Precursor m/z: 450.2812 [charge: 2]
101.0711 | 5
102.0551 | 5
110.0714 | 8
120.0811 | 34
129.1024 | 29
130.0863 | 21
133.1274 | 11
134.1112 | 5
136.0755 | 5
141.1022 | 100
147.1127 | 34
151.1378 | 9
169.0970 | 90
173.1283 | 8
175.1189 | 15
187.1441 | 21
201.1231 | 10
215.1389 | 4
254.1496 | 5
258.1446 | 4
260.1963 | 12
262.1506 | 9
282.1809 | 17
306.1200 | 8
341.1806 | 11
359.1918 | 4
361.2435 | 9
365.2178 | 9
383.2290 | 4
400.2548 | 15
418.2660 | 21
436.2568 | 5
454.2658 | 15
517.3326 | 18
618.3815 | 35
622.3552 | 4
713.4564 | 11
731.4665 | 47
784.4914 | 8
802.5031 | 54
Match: PALTVGTIK - 0.99
Molecular formula: C41H74N10O12 | Calculated mass: 898.5488 Da | Precursor error: -1.0 ppm | Intensity explained: 79% | Source protein: Protein RRP5 homolog (PDCD11, Q14690) | Residues: 1021-1029 | Protein's organism: Homo sapiens | Stretches of unproven order: none
Fragment matches:
m/z 129.1024: y1-18
m/z 130.0863: y1-17
m/z 141.1022: a2
m/z 147.1127: y1
m/z 169.0970: b2
m/z 187.1441: LT-28 internal
m/z 201.1231: y4-17^2+
m/z 215.1389: LT internal
m/z 258.1446: TVG internal
m/z 260.1963: y2
m/z 282.1809: b3
m/z 359.1918: TVGT internal
m/z 361.2435: y3
m/z 365.2178: b4-18
m/z 383.2290: b4
m/z 400.2548: y4-18
m/z 418.2660: y4
m/z 517.3326: y5
m/z 618.3815: y6
m/z 622.3552: b7-18
m/z 713.4564: y7-18
m/z 731.4665: y7
m/z 784.4914: y8-18
m/z 802.5031: y8

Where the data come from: Species sampled: Homo sapiens. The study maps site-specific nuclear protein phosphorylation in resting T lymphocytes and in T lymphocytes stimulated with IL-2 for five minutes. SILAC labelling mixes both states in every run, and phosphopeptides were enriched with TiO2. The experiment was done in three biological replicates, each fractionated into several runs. The experiment used HCD for fragmentation.